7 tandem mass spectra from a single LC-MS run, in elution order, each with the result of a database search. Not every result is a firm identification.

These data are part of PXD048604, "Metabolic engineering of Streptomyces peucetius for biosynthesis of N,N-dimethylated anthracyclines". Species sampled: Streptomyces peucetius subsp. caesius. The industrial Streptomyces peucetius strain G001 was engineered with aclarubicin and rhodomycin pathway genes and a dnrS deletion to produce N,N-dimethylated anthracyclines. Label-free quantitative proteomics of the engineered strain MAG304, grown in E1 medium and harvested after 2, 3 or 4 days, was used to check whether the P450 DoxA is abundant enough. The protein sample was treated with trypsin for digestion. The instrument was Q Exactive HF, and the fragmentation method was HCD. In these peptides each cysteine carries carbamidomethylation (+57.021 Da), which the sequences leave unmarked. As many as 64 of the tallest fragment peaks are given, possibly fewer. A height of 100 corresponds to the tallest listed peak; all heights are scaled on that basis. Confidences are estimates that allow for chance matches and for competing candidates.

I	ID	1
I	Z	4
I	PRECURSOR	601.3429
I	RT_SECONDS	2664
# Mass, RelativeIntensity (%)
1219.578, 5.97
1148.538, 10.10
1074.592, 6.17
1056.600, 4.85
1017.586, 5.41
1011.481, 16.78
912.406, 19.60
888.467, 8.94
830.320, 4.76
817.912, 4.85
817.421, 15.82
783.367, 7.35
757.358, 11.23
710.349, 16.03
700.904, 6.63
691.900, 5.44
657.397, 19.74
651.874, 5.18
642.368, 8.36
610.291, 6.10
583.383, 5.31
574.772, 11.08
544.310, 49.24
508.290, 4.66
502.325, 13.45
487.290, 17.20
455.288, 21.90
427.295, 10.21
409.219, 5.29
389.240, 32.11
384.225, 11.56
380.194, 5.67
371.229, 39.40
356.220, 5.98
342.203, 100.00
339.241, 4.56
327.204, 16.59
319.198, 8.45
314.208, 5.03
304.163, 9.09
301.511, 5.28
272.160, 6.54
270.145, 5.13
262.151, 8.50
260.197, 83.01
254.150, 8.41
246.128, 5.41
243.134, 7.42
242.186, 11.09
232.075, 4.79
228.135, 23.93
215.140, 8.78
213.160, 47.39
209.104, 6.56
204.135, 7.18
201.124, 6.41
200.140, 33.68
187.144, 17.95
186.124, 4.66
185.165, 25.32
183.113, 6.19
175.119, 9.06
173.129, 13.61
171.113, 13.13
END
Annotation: y3 = 319.198 | y5 = 487.290 | y6 = 544.310 | y7 = 657.397 | y8 = 817.421 | y8 2+ = 409.219 | y9 = 888.467 | b2 = 228.135 | b3 = 327.204 | b4 = 384.225 | b14 2+ = 700.904 | y2-NH3 = 201.124 | b13-H2O 2+ = 642.368 | b14-H2O 2+ = 691.900 | a2 = 200.140 | int PAT = 270.145 | int TVI = 314.208
Suggested sequence: NLVGIAGKPHNVTVIACIGPATAK picked at isotope +1, 90%

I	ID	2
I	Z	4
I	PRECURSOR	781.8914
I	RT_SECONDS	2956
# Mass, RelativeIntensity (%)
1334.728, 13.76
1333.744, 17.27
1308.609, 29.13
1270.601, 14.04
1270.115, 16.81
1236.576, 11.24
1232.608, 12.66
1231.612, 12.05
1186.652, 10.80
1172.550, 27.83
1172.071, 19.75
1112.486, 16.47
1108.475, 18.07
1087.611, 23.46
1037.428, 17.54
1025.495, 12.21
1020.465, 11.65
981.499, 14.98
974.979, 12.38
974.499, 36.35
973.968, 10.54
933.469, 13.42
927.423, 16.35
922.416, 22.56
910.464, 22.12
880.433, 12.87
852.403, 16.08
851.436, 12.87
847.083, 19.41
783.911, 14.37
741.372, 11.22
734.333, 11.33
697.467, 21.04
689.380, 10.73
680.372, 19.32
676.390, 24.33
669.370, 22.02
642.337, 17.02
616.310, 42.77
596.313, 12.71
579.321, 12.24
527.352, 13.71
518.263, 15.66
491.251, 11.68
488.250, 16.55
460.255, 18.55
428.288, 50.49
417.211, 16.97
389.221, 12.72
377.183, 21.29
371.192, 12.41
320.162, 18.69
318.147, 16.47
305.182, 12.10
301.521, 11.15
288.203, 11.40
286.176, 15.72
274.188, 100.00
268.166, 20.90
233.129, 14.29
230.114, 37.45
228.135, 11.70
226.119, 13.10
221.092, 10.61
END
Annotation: y2 = 274.188 | y3 = 389.221 | y4 = 518.263 | y6 = 734.333 | y8 = 922.416 | y9 = 1037.428 | y10 = 1108.475 | y11 = 1236.576 | b11 2+ = 596.313 | y15-H2O 2+ = 852.403
Suggested sequence: GIEEAIGLRN[Deamidated]HVLEQLDKADSTTDEDVR, 75%

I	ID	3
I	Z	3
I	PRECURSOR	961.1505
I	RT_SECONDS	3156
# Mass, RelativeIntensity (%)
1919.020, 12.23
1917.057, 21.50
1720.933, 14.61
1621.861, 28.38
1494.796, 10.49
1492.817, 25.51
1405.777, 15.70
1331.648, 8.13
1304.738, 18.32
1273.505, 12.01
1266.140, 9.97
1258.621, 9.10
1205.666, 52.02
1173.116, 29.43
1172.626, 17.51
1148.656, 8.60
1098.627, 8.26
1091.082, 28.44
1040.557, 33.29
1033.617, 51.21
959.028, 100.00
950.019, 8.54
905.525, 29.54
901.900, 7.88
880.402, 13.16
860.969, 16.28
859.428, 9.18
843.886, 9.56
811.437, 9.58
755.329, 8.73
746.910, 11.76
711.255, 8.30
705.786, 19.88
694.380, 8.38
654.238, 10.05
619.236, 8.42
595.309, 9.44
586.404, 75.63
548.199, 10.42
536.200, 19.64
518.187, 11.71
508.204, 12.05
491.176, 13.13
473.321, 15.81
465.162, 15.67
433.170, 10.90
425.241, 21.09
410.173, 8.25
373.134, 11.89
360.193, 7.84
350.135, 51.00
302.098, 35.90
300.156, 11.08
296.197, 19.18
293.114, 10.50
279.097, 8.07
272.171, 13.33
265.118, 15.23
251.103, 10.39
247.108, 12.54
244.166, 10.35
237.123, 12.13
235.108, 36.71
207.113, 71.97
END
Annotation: y4 = 473.321 | y5 = 586.404 | y8 = 905.525 | y9 = 1033.617 | y10 = 1148.656 | y11 = 1205.666 | y12 = 1304.738 | y13 = 1405.777 | y14 = 1492.817 | y14 2+ = 746.910 | y15 = 1621.861 | y15 2+ = 811.437 | y16 = 1720.933 | y16 2+ = 860.969 | y18 = 1917.057 | y18 2+ = 959.028 | y19 2+ = 1040.557 | y20 2+ = 1091.082 | y21 2+ = 1172.626 | b2 = 235.108 | b3 = 350.135 | b5 = 536.200 | y18-H2O 2+ = 950.019 | b5-H2O = 518.187 | a2 = 207.113 | a5 = 508.204 | int YT-CO = 237.123 | int YT-H2O = 247.108 | int YT = 265.118 | int EY = 293.114 | int PVV = 296.197 | int DGE = 302.098 | int YPV = 360.193 | int ADGE = 373.134 | int PVVE = 425.241 | int DGEY = 465.162
Suggested sequence: YADGEYTYPVVESTVGDKGFDIGKLR picked at isotope +2, 99%

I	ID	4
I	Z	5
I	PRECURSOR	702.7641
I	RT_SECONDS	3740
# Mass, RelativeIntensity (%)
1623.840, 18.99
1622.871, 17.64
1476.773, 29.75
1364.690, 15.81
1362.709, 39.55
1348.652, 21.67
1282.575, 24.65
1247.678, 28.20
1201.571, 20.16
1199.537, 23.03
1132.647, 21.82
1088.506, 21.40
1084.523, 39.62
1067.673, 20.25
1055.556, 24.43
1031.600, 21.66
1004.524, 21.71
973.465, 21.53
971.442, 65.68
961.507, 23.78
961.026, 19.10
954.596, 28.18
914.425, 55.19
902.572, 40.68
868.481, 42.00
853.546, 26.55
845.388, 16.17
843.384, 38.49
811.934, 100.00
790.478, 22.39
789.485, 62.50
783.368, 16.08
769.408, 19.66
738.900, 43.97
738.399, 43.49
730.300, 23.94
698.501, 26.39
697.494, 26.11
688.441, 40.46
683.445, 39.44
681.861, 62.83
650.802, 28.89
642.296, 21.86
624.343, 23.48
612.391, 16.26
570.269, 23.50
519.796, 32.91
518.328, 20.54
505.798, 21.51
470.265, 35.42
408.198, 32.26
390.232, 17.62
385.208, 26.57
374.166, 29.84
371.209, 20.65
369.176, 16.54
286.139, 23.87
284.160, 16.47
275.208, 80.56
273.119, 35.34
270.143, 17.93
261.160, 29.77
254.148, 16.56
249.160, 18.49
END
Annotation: y2 = 275.208 | y3 = 390.232 | y4 = 518.328 | y6 = 688.441 | y7 = 789.485 | y8 = 902.572 | y9 = 1031.600 | y10 = 1132.647 | y11 = 1247.678 | y11 2+ = 624.343 | y12 = 1362.709 | y12 2+ = 681.861 | y13 2+ = 738.399 | y14 = 1622.871 | y14 2+ = 811.934 | y15 2+ = 868.481 | y17 2+ = 961.026 | y18 2+ = 1004.524 | b5 = 570.269 | b6 = 730.300 | b7 = 843.384 | b8 = 914.425 | b9 = 971.442 | b10 = 1084.523 | b11 = 1199.537 | b12 2+ = 650.802 | b3-H2O = 284.160 | b12-H2O = 1282.575 | int IF = 261.160 | int SGQ = 273.119 | int GLD = 286.139 | int TSGQ = 374.166 | y13 2+ isotope = 738.900
Suggested sequence: STLMHCLAGLDTVTSGQIFLDDTEITGLKDKK picked at isotope +2, 98%

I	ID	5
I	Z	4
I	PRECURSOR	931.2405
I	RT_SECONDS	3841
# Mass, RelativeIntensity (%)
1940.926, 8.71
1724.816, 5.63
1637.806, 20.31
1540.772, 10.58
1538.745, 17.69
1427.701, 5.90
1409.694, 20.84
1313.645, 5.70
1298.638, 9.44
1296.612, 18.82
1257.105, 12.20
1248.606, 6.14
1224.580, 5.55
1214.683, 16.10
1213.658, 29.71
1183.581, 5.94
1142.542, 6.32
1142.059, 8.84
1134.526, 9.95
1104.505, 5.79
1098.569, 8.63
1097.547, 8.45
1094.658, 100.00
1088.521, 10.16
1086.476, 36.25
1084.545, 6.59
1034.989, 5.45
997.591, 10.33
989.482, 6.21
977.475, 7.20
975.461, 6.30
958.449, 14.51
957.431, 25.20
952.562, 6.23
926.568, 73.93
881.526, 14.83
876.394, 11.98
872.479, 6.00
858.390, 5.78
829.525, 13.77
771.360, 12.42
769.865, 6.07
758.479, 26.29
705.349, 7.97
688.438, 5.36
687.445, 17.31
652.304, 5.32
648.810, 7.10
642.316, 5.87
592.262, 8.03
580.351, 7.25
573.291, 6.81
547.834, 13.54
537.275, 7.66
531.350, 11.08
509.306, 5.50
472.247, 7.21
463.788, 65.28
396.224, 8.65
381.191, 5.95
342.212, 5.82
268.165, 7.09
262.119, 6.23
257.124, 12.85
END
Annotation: y5 = 531.350 | y7 = 687.445 | y8 = 758.479 | y9 = 829.525 | y10 = 926.568 | y10 2+ = 463.788 | y11 = 997.591 | y12 = 1094.658 | y12 2+ = 547.834 | b6 = 642.316 | b7 = 771.360 | b9 = 957.431 | b10 = 1086.476 | b11 2+ = 592.262 | b12 = 1296.612 | b12 2+ = 648.810 | b13 = 1409.694 | b13 2+ = 705.349 | b14 = 1538.745 | b14 2+ = 769.865 | b15 = 1637.806 | b16 = 1724.816 | b18 = 1940.926 | b19 2+ = 1034.989 | b20 2+ = 1084.545 | b21 2+ = 1142.059 | b23 2+ = 1257.105 | b24 2+ = 1313.645 | y18-H2O 2+ = 881.526 | b22-H2O 2+ = 1183.581 | b23-NH3 2+ = 1248.606 | int PAAGV = 396.224 | int PAAGVL = 509.306
Suggested sequence: AEGERVEADEPLLEVSTDKVDTEIPAPAAGVLASIK picked at isotope +2, 99%

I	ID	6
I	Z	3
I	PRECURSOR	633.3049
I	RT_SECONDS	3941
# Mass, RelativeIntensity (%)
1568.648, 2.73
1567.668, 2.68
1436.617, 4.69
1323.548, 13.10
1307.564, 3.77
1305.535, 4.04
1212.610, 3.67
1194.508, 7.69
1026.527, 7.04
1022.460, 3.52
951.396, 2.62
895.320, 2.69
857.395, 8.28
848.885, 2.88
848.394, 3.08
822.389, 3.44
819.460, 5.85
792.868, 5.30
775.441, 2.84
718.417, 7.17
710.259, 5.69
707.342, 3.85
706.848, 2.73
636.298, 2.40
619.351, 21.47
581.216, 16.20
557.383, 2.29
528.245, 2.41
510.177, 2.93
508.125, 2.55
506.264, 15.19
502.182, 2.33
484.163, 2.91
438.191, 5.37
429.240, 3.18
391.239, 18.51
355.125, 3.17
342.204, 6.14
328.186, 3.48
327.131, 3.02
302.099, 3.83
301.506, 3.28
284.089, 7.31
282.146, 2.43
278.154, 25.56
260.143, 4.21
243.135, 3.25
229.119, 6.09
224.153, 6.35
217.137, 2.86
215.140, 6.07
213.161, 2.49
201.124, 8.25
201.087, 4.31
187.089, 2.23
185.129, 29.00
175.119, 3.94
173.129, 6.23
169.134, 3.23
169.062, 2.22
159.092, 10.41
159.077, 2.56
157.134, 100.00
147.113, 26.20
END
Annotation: none
Suggested sequence: unassigned

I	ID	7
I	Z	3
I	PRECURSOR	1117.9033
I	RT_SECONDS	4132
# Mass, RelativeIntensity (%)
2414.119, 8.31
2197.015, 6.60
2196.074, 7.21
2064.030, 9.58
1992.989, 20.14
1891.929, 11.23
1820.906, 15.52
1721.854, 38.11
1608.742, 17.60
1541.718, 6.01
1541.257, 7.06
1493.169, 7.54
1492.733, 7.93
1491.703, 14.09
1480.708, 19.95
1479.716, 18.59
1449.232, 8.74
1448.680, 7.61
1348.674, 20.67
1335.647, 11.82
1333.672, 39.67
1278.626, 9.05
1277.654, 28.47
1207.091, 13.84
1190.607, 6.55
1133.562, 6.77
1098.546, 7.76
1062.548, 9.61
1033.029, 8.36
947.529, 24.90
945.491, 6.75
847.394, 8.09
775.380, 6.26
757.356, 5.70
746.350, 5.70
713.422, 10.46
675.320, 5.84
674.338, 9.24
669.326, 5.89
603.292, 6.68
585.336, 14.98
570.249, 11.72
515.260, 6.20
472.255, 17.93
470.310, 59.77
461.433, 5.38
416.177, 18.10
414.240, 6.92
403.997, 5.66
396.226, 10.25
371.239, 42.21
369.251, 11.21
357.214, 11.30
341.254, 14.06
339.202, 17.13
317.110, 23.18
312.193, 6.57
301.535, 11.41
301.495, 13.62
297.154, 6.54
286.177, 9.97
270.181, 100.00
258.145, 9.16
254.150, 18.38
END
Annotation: y3 = 371.239 | y4 = 470.310 | y5 = 585.336 | y6 = 713.422 | y6 2+ = 357.214 | y8 = 947.529 | y9 = 1062.548 | y10 = 1190.607 | y11 = 1277.654 | y12 = 1348.674 | y13 = 1479.716 | y14 = 1608.742 | y15 = 1721.854 | y16 = 1820.906 | y17 = 1891.929 | y18 = 1992.989 | y19 = 2064.030 | y21 2+ = 1133.562 | y22 2+ = 1207.091 | y25 2+ = 1333.672 | y29 2+ = 1491.703 | y30 2+ = 1541.257 | b3 = 270.181 | b4 = 369.251 | a4 = 341.254 | int PGV = 254.150 | int VVS = 286.177 | int SGGD = 317.110 | int PGVFA = 472.255 | int PGVFAM = 603.292 | y13 isotope = 1480.708
Suggested sequence: VAVVSGGDPGVFAMATAVLEMASQDAYKDVPVR picked at isotope +1, 99%